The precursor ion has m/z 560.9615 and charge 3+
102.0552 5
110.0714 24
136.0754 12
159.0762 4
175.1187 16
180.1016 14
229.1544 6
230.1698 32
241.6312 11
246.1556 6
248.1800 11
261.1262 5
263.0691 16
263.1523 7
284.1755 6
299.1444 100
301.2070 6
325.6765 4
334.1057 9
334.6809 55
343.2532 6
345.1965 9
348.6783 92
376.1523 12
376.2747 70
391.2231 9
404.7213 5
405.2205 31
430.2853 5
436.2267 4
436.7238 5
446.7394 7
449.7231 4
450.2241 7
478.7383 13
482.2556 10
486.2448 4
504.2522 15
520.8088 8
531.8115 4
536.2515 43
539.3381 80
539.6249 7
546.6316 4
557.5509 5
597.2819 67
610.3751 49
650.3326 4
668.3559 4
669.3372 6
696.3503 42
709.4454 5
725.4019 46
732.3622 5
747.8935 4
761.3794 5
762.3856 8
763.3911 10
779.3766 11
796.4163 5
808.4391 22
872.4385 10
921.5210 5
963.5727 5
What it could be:
#1 (tmt)-DHDVLM(ox)DAYK(tmt) (0.99)
PTMs: a TMT 6/10/11-plex tag on the N-terminus, oxidation on M6 and a TMT 6/10/11-plex tag on K10
Elemental formula: C68[13C]8H119N15[15N]2O23S
Theoretical neutral mass: 1679.8595 Da
Intensity explained: 74%
Neutral mass: 1679.863 Da
Peak annotations: Imm-H at 110.0714, Imm-Y at 136.0754, tag ion at 230.1698, b2^2 at 241.6312, internal LM(ox) at 261.1262, internal M(ox)D at 263.0691, b3^2 at 299.1444, internal M(ox)DA at 334.1057, b1 at 345.1965, b4^2 at 348.6783, internal LM(ox)D at 376.1523, y1 at 376.2747, y5-64^2 at 404.7213, b5^2 at 405.2205, y5^2 at 436.7238, b6^2 at 478.7383, b2 at 482.2556, b7^2 at 536.2515, y2 at 539.3381, parent-64^3 at 539.6249, b3 at 597.2819, y3 at 610.3751, a4 at 668.3559, b4 at 696.3503, y4 at 725.4019, y5-64 at 808.4391, y5 at 872.4385, y6-64 at 921.5210

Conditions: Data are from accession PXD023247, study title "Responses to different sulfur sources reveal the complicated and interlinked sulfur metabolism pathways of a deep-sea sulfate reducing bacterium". The specimen is from Oceanidesulfovibrio marinus. Conditions of this sample: run type: fraction series; strain: CS1; material: cells. Proteolysis was carried out with trypsin. Note that the data were acquired on Q Exactive Plus with HCD fragmentation.